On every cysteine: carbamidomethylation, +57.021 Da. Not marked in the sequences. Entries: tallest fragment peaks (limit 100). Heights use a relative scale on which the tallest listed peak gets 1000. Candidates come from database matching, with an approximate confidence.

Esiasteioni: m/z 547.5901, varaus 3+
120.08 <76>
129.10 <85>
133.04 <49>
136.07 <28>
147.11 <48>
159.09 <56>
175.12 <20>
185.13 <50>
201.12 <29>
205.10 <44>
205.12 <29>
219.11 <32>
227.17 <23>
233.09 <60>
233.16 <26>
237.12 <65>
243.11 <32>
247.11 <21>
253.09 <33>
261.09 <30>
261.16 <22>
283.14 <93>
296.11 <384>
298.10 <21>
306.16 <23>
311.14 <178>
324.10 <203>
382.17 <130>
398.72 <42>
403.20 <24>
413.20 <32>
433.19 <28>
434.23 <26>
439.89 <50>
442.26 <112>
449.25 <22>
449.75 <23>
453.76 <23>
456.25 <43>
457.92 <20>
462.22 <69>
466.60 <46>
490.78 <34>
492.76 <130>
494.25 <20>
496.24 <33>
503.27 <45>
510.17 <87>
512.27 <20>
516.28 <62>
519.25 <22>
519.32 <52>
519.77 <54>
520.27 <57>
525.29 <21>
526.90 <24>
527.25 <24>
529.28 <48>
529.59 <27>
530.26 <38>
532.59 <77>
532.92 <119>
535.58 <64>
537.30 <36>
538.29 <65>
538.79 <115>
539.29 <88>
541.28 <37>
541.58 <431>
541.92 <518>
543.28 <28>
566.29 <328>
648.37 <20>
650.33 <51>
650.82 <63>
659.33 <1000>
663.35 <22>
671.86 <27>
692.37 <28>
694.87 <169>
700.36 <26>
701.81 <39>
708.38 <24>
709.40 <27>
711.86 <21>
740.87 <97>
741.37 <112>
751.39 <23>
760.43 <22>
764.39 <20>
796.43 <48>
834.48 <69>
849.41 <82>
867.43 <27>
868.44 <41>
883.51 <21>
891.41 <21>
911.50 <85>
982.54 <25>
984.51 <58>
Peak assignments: imm(F) at 120.08, y1-H2O at 129.10, a1 at 133.04, imm(Y) at 136.07, y1 at 147.11, imm(W) at 159.09, a2 at 296.11, b2 at 324.10, y6^2 at 398.72, y10^3 at 439.89, y7^2 at 449.25, y7^2 M+1 at 449.75, y8^2 at 492.76, b3 at 510.17, prec-H2O^3 at 541.58, prec-NH3^3 at 541.92, y9^2 at 566.29, y10-H2O^2 at 650.33, y10-NH3^2 at 650.82, y10^2 at 659.33, y5-NH3 at 692.37, y5 at 709.40, y11^2 at 740.87, y11^2 M+1 at 741.37, y6 at 796.43, y8 at 984.51
Putative IDs: {"CYWFSTSFKTWK": "99%"}
PTMs: only the fixed ones; Elemental formula: C80H105N17O19S; Error: -0.5 ppm; Explained intensity: 54%; Neutral mass: 1639.748 Da

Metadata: Recorded for this sample: run type: standard. Peptides were fragmented with HCD. The sample consists of synthetic peptides.